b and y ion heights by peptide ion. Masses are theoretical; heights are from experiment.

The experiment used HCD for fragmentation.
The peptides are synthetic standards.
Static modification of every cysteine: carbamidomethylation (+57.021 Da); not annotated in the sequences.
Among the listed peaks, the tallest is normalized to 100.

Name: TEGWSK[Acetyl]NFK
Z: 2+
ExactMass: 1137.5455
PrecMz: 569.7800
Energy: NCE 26
mass: [147.113, 231.098, 288.119, 294.181, 408.224, 426.224, 454.735, 474.198, 519.256, 578.330, 665.362, 851.441, 908.462, 1037.505]
rel: [3, 44, 11, 3, 6, 3, 4, 3, 3, 7, 38, 13, 100, 4]
ann: ["y1+", "b2+", "b3+", "y2+", "y3+", "y6++", "y7++", "b4+", "y8++", "y4+", "y5+", "y6+", "y7+", "y8+"]

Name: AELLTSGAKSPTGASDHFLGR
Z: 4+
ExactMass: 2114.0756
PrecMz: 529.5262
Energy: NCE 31
mass: [175.119, 201.087, 232.140, 314.171, 315.180, 345.224, 372.693, 386.528, 416.209, 451.728, 458.237, 480.238, 481.916, 492.293, 500.923, 528.303, 529.934, 530.762, 563.617, 579.289, 601.311, 622.805, 629.352, 639.006, 672.356, 682.020, 686.359, 686.852, 722.371, 744.379, 750.881, 794.397, 831.411, 844.921, 901.463, 902.448, 959.469, 1060.517, 1157.570, 1244.602]
rel: [3, 78, 7, 22, 20, 9, 3, 3, 10, 4, 2, 8, 1, 20, 11, 1, 37, 8, 100, 29, 66, 28, 22, 56, 1, 5, 1, 18, 5, 7, 18, 25, 11, 43, 8, 6, 12, 7, 17, 9]
ann: ["y1+", "b2+", "y2+", "b3+", "y5++", "y3+", "y6++", "y11+++", "y7++", "y8++", "y13+++", "y9++", "y14+++", "y4+", "y15+++", "b5+", "y16+++", "y10++", "y17+++", "y11++", "y18+++", "y12++", "y5+", "y19+++", "b7+", "y20+++", "b15++", "y13++", "y14++", "y6+", "y15++", "y16++", "y7+", "y17++", "y18++", "y8+", "y9+", "y10+", "y11+", "y12+"]

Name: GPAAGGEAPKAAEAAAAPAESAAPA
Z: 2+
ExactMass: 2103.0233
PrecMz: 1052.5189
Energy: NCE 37
mass: [155.081, 187.108, 226.119, 258.145, 297.156, 354.177, 411.199, 540.241, 554.275, 589.794, 611.278, 625.312, 660.831, 696.349, 836.426, 907.463, 978.500, 1107.543, 1178.580, 1249.617, 1320.654, 1391.691]
rel: [8, 100, 19, 15, 16, 7, 5, 7, 10, 8, 19, 12, 7, 7, 4, 13, 14, 8, 8, 10, 18, 37]
ann: ["b2+", "y2+", "b3+", "y3+", "b4+", "b5+", "b6+", "b7+", "b13++", "b14++", "b8+", "b15++", "b16++", "b17++", "b10+", "b11+", "b12+", "b13+", "b14+", "b15+", "b16+", "b17+"]

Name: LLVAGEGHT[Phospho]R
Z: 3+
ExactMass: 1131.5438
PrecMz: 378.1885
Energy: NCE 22
mass: [175.119, 227.175, 275.610, 326.244, 340.132, 356.133, 368.642, 404.161, 453.695, 493.192, 510.237, 550.213, 679.256, 736.277, 807.315]
rel: [6, 43, 3, 3, 2, 1, 34, 71, 100, 1, 22, 15, 2, 32, 27]
ann: ["y1+", "b2+", "y4++", "b3+", "y5++", "y2+", "y6++", "y7++", "y8++", "y3+", "y9++", "y4+", "y5+", "y6+", "y7+"]

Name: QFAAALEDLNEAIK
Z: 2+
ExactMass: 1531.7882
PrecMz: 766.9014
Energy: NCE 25
mass: [147.113, 260.197, 276.134, 331.234, 347.171, 418.208, 460.277, 489.246, 522.782, 558.301, 574.320, 593.819, 602.330, 629.338, 687.404, 702.872, 731.372, 802.430, 846.399, 931.473, 959.483, 1044.557, 1115.594, 1186.631, 1202.569, 1257.668, 1273.606, 1386.690, 1404.737]
rel: [13, 9, 39, 9, 36, 19, 7, 14, 4, 3, 15, 4, 9, 1, 15, 3, 4, 42, 2, 100, 1, 94, 77, 51, 1, 67, 4, 3, 4]
ann: ["y1+", "y2+", "b2+", "y3+", "b3+", "b4+", "y4+", "b5+", "y9++", "y10++", "y5+", "y11++", "b6+", "y12++", "y6+", "y13++", "b7+", "y7+", "b8+", "y8+", "b9+", "y9+", "y10+", "y11+", "b11+", "y12+", "b12+", "b13+", "y13+"]